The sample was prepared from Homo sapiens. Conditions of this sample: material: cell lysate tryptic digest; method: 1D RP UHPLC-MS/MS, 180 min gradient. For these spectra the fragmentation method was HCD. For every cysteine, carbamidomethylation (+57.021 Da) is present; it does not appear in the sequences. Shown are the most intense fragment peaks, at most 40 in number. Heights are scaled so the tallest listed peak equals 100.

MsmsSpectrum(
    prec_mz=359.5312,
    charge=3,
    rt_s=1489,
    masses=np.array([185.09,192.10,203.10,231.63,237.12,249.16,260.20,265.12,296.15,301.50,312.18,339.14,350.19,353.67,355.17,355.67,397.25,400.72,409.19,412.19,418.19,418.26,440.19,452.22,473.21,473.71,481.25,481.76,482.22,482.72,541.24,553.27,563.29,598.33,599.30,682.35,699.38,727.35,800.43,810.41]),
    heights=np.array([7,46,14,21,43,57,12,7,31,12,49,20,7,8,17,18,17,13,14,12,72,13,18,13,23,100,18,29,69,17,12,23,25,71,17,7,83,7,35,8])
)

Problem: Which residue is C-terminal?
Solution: Lysine, written K.

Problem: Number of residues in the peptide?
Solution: 9 residues in total.

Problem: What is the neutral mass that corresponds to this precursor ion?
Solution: The value is 1075.572 Da, the product of (m/z − 1.00728) and 3.

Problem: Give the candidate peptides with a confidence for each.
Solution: IYTTSNHIK 99%

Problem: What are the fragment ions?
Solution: [(249.16, "a2+"), (260.20, "y2+"), (339.14, "internal-SNH"), (350.19, "y6++"), (397.25, "y3+"), (400.72, "y7++"), (440.19, "internal-TSNH"), (452.22, "internal-SNHI"), (598.33, "y5+"), (682.35, "y6-NH3+"), (699.38, "y6+"), (800.43, "y7+")]